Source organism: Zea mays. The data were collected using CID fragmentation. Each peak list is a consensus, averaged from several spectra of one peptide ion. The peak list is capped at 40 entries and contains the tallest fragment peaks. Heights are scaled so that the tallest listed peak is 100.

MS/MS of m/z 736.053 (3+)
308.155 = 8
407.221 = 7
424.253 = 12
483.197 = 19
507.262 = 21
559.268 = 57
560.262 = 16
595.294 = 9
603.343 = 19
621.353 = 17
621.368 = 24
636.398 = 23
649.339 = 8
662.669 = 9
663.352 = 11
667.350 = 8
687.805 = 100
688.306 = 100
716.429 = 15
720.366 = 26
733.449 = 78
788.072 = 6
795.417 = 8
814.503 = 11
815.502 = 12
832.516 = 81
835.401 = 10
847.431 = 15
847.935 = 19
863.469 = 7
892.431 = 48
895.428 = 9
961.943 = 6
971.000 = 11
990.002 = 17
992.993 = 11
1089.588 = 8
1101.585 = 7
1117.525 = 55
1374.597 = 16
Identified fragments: 507.262 is y4, 663.352 is y6, 720.366 is y7, 835.401 is y8, 892.431 is y9, 1117.525 is y11, 559.268 is y11++, 1374.597 is y13, 687.805 is y13++, 990.002 is y19++, 424.253 is b4, 733.449 is b7, 832.516 is b8, 1089.588 is b10, 308.155 is b3-NH3, 407.221 is b4-NH3, 603.343 is b6-NH3, 716.429 is b7-NH3, 814.503 is b8-H2O, 815.502 is b8-NH3, 483.197 is internal PC(cam)PQ, 688.306 is y13++ isotope
ID: QVPVPVLVPC(cam)PQGDGGVQGFR
Match probability: 0.99
Modified residues: carbamidomethylation on C10; Chemical formula: C98H156N28O28S; Calculated mass: 2205.1365 Da; Matched intensity: 77%; Bonds covered: 10 of 20